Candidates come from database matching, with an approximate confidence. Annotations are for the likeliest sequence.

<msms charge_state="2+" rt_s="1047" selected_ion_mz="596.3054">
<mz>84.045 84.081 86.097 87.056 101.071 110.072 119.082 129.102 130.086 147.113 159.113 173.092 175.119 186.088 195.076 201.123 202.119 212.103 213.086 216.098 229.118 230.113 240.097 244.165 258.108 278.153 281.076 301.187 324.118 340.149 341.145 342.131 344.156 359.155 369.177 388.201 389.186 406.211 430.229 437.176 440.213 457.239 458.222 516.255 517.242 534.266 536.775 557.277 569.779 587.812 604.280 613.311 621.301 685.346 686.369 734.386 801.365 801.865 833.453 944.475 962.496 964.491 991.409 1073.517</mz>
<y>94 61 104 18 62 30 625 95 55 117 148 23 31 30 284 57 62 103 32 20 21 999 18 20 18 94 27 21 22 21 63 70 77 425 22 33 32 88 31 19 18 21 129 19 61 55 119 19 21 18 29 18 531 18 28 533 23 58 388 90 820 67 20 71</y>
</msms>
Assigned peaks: 230.113 [b2] | 962.496 [y8] | 734.386 [y6] | 621.301 [y5] | 359.155 [b3] | 833.453 [y7] | 458.222 [b4] | 536.775 [y9-H2O(2+)] | 147.113 [y1] | 86.097 [L/I immonium] | 212.103 [b2-H2O] | 129.102 [y1-H2O] | 84.045 [E-H2O immonium] | 278.153 [y2] | 406.211 [y3] | 344.156 [internal SQQ] | 342.131 [b3-NH3] | 341.145 [b3-H2O] | 202.119 [a2] | 101.071 [Q immonium] | 84.081 [K-NH3 immonium] | 517.242 [y4-NH3] | 201.123 [internal IS] | 534.266 [y4] | 130.086 [y1-NH3] | 388.201 [y3-H2O] | 389.186 [y3-NH3] | 213.086 [b2-NH3] | 430.229 [a4] | 604.280 [y5-NH3] | 229.118 [internal EV] | 457.239 [internal ISQQ] | 216.098 [internal SQ] | 516.255 [y4-H2O] | 440.213 [b4-H2O] | 258.108 [internal QE] | 240.097 [internal QE-H2O]
Likeliest peptide: TQEVISQQMK
Match confidence: 0.99
Modified residues: none
Chemical formula: C49H86N14O18S
Calculated monoisotopic mass: 1190.5965 Da
Bonds covered: 8 of 9
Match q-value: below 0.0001
Protein match: Triosephosphate isomerase (NEZAVI_LOCUS5274, A0A9P0ECK9)
Residues: 224-233
Residues the ladder does not order: T1-Q2

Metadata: Source species: Nezara viridula. Recorded for this sample: material: salivary glands; sex and stage: mature female; extract: soluble protein extract, trypsin digest. The protease used was trypsin. Analysis was carried out on Q Exactive Plus.